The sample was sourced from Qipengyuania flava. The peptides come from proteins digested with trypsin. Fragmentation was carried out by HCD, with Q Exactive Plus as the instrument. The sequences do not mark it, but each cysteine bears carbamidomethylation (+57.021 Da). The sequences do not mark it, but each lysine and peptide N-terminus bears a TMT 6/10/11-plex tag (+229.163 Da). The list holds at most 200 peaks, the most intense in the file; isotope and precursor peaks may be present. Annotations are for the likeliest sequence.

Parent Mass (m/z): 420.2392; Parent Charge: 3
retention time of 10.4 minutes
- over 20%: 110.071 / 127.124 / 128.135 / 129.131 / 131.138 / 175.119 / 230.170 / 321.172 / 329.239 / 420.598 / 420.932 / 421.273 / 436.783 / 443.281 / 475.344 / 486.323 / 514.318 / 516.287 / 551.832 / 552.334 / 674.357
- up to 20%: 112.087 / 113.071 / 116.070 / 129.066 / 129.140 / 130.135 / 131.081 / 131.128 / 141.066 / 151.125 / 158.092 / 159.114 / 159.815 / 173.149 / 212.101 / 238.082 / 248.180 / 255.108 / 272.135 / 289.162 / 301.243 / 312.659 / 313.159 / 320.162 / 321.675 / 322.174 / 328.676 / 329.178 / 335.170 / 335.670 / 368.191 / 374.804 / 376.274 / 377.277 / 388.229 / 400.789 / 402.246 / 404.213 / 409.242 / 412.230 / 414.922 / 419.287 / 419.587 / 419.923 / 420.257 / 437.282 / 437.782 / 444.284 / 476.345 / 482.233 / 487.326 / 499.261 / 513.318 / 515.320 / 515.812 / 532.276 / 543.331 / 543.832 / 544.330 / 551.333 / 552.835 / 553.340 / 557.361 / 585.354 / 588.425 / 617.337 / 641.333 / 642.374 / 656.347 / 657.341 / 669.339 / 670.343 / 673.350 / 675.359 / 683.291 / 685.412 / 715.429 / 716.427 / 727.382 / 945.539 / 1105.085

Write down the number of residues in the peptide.
A total of 10 residues.

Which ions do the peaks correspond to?
y1 +R	175.119
y2 +N	289.162
y3 +L	402.246
y4 +N	516.287
y5 +T	617.337
y6 +G	674.357
b1 +V	329.239
b2 +N	443.281
b3 +A	514.318
b4 +A	585.354
b5 +G	642.374
y1-NH3	158.092
y2-NH3	272.135
y4-NH3	499.261
y6-H2O	656.347
y6-H2O^2	328.676
y7-H2O	727.382
a1	301.243
a3	486.323
a4	557.361
int. AG	129.066
imm(R-NH3)	112.087
tag ion	230.170
reporter	127.124
reporter	128.135
reporter	129.131
reporter	129.140
reporter	130.135
reporter	131.138
y6-H2O^2 isotope	329.178
b2 isotope	444.284
a3 isotope	487.326
b3 isotope	515.320
y6 isotope	675.359

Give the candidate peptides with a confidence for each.
VNAAGTNLNR
Posterior probability: 99%
Alternatives: none

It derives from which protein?
Peptidase M14 domain-containing protein (EKJ_07300, A0A3T1CG40), residues 221 to 230; it is shared, with other genes numbering 1.

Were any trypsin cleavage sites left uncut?
No, none.